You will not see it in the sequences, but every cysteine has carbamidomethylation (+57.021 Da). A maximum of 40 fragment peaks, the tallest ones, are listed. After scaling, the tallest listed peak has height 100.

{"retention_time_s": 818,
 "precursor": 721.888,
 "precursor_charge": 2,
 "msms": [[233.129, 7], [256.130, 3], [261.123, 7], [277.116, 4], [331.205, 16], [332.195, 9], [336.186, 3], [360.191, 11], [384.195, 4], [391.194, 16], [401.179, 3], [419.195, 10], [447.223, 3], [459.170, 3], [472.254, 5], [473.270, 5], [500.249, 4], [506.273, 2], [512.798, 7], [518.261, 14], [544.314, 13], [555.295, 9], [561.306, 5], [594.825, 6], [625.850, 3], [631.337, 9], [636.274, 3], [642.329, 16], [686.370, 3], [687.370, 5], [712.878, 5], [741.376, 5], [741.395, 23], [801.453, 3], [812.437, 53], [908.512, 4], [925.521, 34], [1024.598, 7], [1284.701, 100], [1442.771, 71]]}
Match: ASPYVIAVSSHGVR
How sure: 0.99
Molecular formula: C64H103N19O19
Monoisotopic mass: 1441.7678 Da
Share of listed intensity explained: 88%
Cleavages seen: 10 of 13
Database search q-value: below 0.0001
Observed mass: 1441.761 Da
Order not shown by the fragments: S10-H11, G12-R14
Labelled peaks: y3 331.205 | y5 555.295 | y6 642.329 | y7 741.395 | y8 812.437 | y9 925.521 | y10 1024.598 | y10++ 512.798 | y12 1284.701 | y13++ 686.370 | b3 256.130 | b4 419.195 | b5 518.261 | b6 631.337 | b8 801.453 | y9-NH3 908.512 | b4-H2O 401.179 | b5-H2O 500.249 | a4 391.194 | precursor-H2O++ 712.878 | precursor 1442.771 | PY-CO internal 233.129 | PY internal 261.123 | PYV internal 360.191 | SPYV internal 447.223 | PYVIA internal 544.314

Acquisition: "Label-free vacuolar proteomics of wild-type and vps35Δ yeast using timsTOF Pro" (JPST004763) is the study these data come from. Sample organism: Saccharomyces cerevisiae. Vacuoles were isolated from wild-type and vps35 deletion Saccharomyces cerevisiae grown to stationary phase and analysed by label-free proteomics. The aim was to identify retromer cargoes that accumulate in vacuoles when the retromer subunit Vps35 is missing. Sample details: strain: BY4741; material: isolated vacuoles; genotype: vps35 deletion; time: stationary phase. Digestion enzyme: trypsin. MS instrument: timsTOF Pro.